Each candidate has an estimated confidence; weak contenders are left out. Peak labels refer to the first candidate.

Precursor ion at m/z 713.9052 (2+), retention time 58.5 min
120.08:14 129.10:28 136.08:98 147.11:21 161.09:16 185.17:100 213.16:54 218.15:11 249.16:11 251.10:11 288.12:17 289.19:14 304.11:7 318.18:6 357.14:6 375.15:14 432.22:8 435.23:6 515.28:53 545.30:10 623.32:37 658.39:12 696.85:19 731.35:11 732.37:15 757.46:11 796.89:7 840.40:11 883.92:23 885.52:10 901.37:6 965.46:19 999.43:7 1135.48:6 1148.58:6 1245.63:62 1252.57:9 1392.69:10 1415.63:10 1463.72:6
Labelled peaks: 129.10 (y1-H2O), 147.11 (y1), 658.39 (y7), 757.46 (y8), 885.52 (y9), 545.30 (y6), 432.22 (y5), 318.18 (y4)
ID: VNTNLQVILNGGGK
Confidence in the match: 0.90
Modifications: none
Formula: C61H107N19O20
Theoretical neutral mass: 1425.7940 Da
Mass error: +1.3 ppm
Organism: Plasmodium falciparum
Precursor neutral mass: 1425.796 Da

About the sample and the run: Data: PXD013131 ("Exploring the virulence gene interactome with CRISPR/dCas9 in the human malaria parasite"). Sample from Plasmodium falciparum 3D7. The sample: strain: 3D7. Proteolytic enzyme: trypsin. How were the spectra acquired? On Q Exactive HF-X, using HCD.